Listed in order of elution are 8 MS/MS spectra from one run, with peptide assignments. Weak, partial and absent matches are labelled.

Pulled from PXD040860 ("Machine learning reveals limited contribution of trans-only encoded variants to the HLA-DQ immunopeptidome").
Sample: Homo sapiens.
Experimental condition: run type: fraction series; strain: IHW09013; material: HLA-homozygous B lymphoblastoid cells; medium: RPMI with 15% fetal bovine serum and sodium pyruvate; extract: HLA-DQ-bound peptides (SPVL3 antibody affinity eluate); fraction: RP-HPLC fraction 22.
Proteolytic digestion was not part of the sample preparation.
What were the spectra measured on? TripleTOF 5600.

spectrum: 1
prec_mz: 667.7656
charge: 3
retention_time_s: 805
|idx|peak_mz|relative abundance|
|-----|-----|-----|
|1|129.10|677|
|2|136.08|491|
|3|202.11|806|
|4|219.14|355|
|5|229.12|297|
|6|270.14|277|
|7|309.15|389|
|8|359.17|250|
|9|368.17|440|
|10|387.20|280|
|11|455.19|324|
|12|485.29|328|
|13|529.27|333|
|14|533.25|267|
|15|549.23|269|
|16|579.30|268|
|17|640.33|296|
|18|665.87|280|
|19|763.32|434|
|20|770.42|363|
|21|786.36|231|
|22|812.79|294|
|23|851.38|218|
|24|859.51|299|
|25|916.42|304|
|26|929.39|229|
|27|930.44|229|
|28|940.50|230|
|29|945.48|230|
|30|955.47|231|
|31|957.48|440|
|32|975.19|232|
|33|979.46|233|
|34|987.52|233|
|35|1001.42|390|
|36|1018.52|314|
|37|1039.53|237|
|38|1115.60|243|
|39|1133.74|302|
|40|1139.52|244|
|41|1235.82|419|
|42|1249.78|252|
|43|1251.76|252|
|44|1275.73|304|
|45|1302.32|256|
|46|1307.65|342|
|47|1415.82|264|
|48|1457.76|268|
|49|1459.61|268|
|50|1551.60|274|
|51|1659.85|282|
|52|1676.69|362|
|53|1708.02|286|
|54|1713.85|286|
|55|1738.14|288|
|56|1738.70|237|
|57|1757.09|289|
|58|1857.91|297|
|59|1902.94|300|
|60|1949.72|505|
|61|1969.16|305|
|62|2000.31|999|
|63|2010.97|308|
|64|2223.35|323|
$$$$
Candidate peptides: no reliable match
Observed mass: 2000.275 Da

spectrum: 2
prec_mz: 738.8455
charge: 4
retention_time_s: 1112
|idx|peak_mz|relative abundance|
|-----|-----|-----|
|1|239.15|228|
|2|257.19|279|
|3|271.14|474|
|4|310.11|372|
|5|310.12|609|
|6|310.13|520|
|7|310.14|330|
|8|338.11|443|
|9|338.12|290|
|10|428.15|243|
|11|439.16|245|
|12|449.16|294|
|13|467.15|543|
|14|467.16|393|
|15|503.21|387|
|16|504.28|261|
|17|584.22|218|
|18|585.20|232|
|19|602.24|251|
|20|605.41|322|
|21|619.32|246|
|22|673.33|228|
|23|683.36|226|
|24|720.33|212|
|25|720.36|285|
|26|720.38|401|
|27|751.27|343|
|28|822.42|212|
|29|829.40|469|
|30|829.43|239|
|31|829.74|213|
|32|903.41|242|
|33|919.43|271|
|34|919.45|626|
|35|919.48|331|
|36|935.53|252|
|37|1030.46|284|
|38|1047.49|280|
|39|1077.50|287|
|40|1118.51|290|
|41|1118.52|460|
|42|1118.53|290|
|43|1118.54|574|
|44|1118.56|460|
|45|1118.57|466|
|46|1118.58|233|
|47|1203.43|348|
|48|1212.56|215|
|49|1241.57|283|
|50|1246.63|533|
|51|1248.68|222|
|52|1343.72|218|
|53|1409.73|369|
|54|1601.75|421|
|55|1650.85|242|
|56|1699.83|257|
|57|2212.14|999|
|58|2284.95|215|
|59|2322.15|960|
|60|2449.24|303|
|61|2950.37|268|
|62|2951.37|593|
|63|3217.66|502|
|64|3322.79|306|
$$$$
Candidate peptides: not identified
Observed mass: 2951.353 Da

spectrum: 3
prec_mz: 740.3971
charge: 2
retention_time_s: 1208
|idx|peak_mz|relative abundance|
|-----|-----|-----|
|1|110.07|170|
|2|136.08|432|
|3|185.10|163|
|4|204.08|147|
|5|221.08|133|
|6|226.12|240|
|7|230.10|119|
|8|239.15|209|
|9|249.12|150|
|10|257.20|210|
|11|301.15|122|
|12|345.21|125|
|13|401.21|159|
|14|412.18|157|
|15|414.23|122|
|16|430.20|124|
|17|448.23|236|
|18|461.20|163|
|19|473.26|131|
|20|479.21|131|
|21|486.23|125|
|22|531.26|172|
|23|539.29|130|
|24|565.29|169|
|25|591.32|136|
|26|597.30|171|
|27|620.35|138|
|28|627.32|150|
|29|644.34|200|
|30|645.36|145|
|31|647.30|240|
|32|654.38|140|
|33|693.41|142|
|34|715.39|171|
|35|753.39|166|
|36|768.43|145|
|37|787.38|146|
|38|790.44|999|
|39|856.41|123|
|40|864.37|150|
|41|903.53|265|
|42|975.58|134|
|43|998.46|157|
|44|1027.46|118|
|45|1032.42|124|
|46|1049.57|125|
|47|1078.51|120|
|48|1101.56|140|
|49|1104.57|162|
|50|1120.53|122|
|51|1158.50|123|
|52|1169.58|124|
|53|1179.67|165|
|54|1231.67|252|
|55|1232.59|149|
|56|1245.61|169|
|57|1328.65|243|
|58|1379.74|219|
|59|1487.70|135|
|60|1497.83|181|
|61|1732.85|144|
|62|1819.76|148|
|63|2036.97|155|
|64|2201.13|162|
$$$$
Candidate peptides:
1. GDKEFLPQSAFLK (prob. 0.80)
Observed mass: 1478.780 Da
Fragment ions: 301.15 b3, 412.18 b4-H2O, 430.20 b4, 531.26 PQSAF internal, 644.34 PQSAFL internal, 645.36 y11-H2O++, 654.38 y11++, 693.41 y6, 787.38 b7, 790.44 y7, 903.53 y8, 1179.67 y10

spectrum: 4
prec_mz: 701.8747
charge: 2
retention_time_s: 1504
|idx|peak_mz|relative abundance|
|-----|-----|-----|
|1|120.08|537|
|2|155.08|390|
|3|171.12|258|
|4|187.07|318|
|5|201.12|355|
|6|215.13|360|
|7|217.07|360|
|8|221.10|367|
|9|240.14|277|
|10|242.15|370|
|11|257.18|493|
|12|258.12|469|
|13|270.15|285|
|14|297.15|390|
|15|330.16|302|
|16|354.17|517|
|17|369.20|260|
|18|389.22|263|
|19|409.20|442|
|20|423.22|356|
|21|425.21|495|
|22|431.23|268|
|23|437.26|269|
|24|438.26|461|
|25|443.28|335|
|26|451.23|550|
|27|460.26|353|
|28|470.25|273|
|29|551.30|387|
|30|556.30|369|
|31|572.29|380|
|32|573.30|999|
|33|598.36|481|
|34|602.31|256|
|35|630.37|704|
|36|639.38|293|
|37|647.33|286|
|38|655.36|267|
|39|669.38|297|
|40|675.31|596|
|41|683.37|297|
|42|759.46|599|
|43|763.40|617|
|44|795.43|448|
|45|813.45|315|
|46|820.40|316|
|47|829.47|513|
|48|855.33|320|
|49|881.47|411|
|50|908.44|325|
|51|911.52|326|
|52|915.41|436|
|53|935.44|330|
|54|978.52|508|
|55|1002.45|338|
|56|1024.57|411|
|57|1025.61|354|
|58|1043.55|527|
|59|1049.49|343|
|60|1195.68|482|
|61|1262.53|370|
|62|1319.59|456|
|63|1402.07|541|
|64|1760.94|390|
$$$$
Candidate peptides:
1. ANPAAAAANLLATYA (prob. 0.60)
2. AGPAPPPGRPRAQM (prob. 0.10)
Observed mass: 1401.735 Da
Fragment ions under the best match: 354.17 b4, 425.21 b5, 978.52 b11

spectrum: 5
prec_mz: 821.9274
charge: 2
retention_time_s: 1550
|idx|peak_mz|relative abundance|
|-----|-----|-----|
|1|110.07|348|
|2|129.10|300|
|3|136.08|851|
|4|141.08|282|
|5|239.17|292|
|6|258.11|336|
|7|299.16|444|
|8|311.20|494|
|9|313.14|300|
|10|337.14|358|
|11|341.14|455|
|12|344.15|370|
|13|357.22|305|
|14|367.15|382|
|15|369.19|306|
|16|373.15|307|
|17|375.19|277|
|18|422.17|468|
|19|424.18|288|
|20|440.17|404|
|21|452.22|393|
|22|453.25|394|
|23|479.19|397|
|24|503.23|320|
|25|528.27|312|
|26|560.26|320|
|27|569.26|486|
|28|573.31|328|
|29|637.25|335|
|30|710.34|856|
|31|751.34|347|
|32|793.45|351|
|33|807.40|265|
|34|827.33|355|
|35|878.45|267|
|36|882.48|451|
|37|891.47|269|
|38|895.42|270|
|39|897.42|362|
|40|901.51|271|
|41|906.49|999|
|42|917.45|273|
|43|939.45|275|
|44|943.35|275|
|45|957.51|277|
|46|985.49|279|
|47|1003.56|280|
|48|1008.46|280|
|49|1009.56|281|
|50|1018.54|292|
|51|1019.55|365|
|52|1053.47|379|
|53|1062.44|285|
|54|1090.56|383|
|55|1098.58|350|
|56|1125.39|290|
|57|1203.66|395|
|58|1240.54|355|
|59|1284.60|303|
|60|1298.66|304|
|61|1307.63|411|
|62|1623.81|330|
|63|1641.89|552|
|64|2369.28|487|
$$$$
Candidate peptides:
1. IPGAENQPVIAIGGSYG (prob. 0.90)
Theoretical neutral mass: 1641.8362 Da
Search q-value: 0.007
Taxon: Homo sapiens
Observed mass: 1641.840 Da
Fragment ions: 136.08 imm(Y), 258.11 GAE internal, 422.17 y5-H2O, 440.17 y5, 710.34 b7, 807.40 b8, 906.49 b9, 1019.55 b10, 1090.56 b11, 1203.66 b12

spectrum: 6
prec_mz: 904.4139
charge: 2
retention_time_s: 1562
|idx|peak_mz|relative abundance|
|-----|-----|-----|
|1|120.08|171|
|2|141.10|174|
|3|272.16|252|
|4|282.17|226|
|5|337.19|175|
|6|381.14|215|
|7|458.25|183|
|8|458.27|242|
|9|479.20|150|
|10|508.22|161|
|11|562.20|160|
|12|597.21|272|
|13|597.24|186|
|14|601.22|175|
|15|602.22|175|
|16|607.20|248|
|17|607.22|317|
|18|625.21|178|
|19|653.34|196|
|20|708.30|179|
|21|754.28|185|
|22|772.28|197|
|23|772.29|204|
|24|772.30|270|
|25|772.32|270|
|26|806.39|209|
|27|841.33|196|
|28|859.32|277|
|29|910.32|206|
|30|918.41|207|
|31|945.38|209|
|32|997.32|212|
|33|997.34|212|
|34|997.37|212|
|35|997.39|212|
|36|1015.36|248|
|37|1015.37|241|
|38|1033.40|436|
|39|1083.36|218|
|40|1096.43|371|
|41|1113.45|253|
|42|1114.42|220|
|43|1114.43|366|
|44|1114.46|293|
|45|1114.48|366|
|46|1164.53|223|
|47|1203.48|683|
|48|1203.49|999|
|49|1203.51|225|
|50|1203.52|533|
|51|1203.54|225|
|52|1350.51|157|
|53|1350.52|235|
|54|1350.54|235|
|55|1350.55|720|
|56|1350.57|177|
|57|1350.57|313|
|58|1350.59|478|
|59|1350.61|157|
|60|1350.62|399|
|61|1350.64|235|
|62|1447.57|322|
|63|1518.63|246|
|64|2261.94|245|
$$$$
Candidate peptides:
1. SAEGLLEDCDLFGPARD (prob. 0.40)
2. QHDFDENGIIYWIGT (prob. 0.15)
Observed mass: 1806.813 Da
Fragment ions under the best match: 120.08 imm(F), 458.25 y4, 918.41 b9, 1015.37 b10-H2O, 1033.40 b10, 1350.59 b13, 1518.63 b15

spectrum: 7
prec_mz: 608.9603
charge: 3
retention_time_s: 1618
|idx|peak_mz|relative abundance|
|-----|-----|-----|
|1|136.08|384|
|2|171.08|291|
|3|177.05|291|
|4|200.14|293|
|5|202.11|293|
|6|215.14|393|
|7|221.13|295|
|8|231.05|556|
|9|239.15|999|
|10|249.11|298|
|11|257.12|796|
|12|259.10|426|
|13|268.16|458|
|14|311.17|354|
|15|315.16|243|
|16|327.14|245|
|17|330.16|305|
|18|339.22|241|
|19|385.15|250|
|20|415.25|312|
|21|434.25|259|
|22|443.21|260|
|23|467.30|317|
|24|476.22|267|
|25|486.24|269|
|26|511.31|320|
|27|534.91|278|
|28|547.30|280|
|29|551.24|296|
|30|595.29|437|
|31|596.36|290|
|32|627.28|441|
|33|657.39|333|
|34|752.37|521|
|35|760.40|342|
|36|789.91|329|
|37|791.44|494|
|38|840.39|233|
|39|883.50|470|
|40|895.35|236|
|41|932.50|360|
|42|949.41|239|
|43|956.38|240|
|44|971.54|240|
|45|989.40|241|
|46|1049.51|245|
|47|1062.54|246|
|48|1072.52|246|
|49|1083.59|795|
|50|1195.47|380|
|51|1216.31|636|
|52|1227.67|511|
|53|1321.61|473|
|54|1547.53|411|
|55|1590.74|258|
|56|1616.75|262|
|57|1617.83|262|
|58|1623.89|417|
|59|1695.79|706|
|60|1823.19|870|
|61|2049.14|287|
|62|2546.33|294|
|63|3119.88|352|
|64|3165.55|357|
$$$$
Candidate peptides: unknown
Observed mass: 1823.859 Da

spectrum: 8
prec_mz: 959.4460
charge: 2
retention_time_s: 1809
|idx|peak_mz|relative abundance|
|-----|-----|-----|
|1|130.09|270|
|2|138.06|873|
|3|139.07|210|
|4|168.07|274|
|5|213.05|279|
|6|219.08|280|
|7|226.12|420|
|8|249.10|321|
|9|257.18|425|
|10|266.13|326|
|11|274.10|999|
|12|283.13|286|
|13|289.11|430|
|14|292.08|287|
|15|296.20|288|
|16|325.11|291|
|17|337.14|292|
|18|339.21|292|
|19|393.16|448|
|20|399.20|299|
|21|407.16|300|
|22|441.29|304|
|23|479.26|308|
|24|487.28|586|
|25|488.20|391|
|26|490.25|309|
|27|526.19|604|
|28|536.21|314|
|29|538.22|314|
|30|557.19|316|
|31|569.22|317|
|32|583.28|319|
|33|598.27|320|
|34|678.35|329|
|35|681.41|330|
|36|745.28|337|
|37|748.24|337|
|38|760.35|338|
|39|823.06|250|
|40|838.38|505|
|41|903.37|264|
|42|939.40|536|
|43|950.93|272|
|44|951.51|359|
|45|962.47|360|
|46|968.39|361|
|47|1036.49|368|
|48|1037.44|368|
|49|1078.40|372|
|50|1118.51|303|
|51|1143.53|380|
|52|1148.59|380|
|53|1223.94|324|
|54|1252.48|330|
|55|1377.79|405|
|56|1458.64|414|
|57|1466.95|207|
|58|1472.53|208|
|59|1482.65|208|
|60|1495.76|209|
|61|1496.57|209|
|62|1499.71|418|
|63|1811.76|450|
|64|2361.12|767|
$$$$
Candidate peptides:
1. QPLQEQKYTGM[Oxidation]FAMTE (prob. 0.65)
2. QPLQEQKYTGMFAM[Oxidation]TE (prob. 0.15)
Observed mass: 1916.877 Da
Fragment ions under the best match: 226.12 b2, 249.10 y2, 339.21 b3, 598.27 y5, 745.28 y6, 838.38 y14-NH3++, 903.37 y8, 950.93 precursor-NH3++